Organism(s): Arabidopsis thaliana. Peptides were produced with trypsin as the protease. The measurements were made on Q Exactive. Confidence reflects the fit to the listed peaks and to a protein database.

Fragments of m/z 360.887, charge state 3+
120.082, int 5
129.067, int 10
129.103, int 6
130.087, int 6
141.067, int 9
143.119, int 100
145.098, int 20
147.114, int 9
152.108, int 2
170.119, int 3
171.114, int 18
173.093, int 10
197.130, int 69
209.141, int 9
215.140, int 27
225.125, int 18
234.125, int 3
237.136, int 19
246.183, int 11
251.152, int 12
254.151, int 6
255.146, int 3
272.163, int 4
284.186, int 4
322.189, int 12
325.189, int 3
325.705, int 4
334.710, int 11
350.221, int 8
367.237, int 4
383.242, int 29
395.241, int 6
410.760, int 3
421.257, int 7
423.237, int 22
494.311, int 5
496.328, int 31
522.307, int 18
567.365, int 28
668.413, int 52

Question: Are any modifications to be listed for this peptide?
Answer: Nope.

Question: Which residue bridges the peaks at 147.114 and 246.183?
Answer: The gap comes to 99.069. The residue that fits is valine (V), residue mass 99.068.

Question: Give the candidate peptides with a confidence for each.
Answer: ELGITAIHVK - high, 99%

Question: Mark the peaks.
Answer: y_1-H2O+ (129.103), y_1-NH3+ (130.087), y_1+ (147.114), a_2+ (215.140), b_2-H2O+ (225.125), y_2+ (246.183), a_3+ (272.163), y_5++ (284.186), internal-AIH (322.189), y_6-H2O++ (325.705), y_6++ (334.710), internal-IHV (350.221), y_3+ (383.242), y_8-H2O++ (410.760), internal-AIHV (421.257), internal-TAIH (423.237), y_4+ (496.328), y_5+ (567.365), y_6+ (668.413)